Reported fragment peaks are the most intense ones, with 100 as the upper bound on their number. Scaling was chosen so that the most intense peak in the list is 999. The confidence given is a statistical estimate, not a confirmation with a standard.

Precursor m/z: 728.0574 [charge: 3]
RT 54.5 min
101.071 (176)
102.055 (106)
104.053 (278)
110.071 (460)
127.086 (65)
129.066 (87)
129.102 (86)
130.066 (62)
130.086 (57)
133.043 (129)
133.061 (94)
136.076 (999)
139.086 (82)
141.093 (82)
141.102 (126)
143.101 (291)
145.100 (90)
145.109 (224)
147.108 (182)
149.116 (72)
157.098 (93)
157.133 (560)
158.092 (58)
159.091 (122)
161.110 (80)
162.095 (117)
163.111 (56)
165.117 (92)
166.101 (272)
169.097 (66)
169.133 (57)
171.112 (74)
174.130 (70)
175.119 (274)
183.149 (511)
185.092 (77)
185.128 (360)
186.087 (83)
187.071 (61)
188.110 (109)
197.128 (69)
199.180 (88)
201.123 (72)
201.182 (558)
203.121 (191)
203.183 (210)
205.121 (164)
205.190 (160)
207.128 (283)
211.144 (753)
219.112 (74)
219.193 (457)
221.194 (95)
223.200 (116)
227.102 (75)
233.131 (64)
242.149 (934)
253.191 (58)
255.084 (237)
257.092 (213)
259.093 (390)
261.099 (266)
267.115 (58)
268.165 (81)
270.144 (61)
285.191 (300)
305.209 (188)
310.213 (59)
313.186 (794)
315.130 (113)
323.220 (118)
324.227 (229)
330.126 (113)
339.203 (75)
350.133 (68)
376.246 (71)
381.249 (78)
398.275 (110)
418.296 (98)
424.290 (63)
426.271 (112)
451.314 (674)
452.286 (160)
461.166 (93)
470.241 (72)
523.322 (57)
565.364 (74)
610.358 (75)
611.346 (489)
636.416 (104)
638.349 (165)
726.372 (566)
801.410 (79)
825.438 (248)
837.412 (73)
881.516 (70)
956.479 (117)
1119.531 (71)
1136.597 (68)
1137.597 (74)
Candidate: AIGAIPLIQGEYMVDC[Carbamidomethyl]K[iTRAQ8plex] [almost certain]
Formula: C90[13C]7H160N23[15N]O28S2 | Error: +1.1 ppm | Bond coverage: 11 of 16 | Precursor neutral mass: 2181.150 Da | Residues whose order the peaks leave open: A1-I2, L7-E11
Marked peaks:
101.071,Imm-Q
102.055,Imm-E
104.053,Imm-M
133.043,Imm-C(cam)
136.076,Imm-Y
157.133,a2
185.128,b2
242.149,b3
285.191,a4
305.209,tag ion
313.186,b4
315.130,int. QGE
324.227,int. IPL
339.203,int. GAIP
350.133,int. GEY
398.275,a5
426.271,b5
451.314,y1
452.286,int. PLIQ
523.322,b6
611.346,y2
638.349,int. PLIQGE
726.372,y3
825.438,y4
956.479,y5
1119.531,y6

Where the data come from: The sample material stems from Ctenopharyngodon idella. The enzyme used for digestion was trypsin. The peptides were measured on Q Exactive.